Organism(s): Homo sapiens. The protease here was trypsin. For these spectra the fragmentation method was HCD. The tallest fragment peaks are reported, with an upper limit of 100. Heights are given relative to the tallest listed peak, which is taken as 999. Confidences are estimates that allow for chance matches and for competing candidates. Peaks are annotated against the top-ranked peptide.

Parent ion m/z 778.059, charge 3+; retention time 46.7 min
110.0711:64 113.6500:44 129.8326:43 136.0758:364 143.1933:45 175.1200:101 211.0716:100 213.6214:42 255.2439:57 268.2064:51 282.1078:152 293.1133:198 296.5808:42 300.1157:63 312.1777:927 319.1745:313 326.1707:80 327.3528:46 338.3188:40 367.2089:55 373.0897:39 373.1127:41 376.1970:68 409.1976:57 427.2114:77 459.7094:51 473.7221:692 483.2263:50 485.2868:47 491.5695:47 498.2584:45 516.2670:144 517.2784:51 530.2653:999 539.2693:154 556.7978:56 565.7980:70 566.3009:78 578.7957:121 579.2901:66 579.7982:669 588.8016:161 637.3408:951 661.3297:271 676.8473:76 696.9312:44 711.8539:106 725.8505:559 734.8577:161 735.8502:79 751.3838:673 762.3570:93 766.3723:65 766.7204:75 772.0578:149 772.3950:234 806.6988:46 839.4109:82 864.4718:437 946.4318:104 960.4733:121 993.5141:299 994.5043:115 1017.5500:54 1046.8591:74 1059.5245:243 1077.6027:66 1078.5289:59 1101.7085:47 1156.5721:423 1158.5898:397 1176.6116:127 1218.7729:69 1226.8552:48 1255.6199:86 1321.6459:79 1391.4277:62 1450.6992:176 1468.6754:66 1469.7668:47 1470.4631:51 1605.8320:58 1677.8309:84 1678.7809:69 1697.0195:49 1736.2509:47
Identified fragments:
b9-18^2+: 530.2653
y5: 637.3408
y2: 312.1777
b8-18^2+: 473.7221
y6: 751.3838
b10-18^2+: 579.7982
b12-18^2+: 725.8505
y7: 864.4718
y9: 1156.5721
b10-18: 1158.5898
Imm-Y: 136.0758
y5^2+: 319.1745
y8: 993.5141
b11-18^2+: 661.3297
b9-18: 1059.5245
parent-17^3+: 772.3950
YE internal: 293.1133
b12-18: 1450.6992
b12^2+: 734.8577
b10^2+: 588.8016
b9^2+: 539.2693
b3-18: 282.1078
parent-18^3+: 772.0578
b10: 1176.6116
y9^2+: 578.7957
y15^2+: 960.4733
b8-18: 946.4318
y1: 175.1200
b2-18: 211.0716
y10: 1255.6199
b14-18: 1677.8309
b14-18^2+: 839.4109
PLD internal: 326.1707
b11-18: 1321.6459
y3: 427.2114
b14-17: 1678.7809
y6^2+: 376.1970
Imm-H: 110.0711
b3: 300.1157
y3-18: 409.1976
Ranking:
* [Acetyl]-EGAIHREELVYELNPLDHR [99%]
Modified residues: acetylation on the N-terminus
Theoretical neutral mass: 2331.1608 Da
Bonds covered: 11 of 18
Order not shown by the fragments: E1-A3, H5-L9, P15-L16